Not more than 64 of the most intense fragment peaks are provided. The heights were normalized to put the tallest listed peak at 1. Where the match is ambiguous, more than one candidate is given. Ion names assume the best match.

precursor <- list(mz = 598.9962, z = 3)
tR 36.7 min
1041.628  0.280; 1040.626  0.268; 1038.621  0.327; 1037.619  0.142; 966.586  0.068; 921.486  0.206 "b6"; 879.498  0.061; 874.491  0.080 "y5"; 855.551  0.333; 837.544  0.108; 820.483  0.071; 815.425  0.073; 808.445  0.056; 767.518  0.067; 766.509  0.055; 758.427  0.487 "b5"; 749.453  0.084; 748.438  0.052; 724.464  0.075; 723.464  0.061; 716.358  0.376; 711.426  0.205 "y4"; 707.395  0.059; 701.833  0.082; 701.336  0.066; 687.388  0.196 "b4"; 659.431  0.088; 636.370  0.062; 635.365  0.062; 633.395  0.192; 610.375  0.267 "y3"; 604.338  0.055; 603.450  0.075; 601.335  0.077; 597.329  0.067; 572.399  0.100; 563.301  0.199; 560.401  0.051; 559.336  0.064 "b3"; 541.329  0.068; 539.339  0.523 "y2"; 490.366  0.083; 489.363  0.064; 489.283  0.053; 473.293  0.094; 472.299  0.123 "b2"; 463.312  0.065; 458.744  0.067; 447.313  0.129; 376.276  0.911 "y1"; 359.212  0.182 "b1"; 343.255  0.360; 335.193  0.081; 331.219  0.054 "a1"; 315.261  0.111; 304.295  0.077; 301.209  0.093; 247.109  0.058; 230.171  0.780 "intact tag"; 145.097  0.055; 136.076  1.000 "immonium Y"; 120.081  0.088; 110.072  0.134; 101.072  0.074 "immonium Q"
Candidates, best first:
- (+229.16)-EISQAYYTAYK(+229.16) | 99%
Elemental formula: C78[13C]8H129N15[15N]2O24
Calculated monoisotopic mass: 1793.9605 Da
Matched intensity: 49%
Bonds covered: 10 of 10
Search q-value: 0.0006
Organism: Rattus norvegicus

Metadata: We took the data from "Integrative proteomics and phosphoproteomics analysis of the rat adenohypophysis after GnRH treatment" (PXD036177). Organism of origin: Rattus norvegicus. Experimental condition: material: adenohypophysis; multiplexed conditions: negative control and GnRH (gonadorelin) treated. Enzymatic digestion was performed using trypsin. Fragmentation was carried out by HCD, with Q Exactive HF as the instrument.